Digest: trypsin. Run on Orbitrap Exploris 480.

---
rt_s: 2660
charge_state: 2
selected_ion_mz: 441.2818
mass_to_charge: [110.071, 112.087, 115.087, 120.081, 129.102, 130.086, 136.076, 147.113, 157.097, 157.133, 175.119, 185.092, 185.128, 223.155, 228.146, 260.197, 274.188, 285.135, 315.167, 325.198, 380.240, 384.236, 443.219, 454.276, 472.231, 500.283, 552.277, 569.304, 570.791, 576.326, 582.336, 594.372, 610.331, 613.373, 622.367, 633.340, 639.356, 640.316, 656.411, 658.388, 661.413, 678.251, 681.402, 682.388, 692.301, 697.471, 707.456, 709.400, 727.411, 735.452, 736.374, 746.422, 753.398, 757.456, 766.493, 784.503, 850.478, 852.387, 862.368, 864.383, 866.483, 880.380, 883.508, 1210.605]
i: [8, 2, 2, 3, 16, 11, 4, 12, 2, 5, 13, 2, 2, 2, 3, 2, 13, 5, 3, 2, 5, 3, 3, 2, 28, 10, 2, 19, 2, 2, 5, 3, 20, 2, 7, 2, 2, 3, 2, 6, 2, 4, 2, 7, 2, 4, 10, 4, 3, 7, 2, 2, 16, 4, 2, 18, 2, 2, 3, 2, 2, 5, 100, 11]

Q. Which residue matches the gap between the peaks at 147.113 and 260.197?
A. The interval measures 113.084 and matches leucine or isoleucine (L/I), residue mass 113.084.

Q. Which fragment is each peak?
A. 112.087 = imm R-NH3 | 129.102 = y(1)-H2O | 130.086 = y(1)-NH3 | 147.113 = y(1) | 157.097 = a(2) | 185.092 = b(2) | 260.197 = y(2) | 454.276 = b(4) | 594.372 = a(6) | 622.367 = b(6) | 697.471 = y(6) | 707.456 = a(7) | 735.452 = b(7) | 766.493 = y(7)-H2O | 784.503 = y(7)

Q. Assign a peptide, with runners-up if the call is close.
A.
- PSLRPALK 98%

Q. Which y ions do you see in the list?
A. y1, y2, y6 and y7.

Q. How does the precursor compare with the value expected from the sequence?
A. With a calculated m/z of 441.2820, the error comes to -0.4 ppm.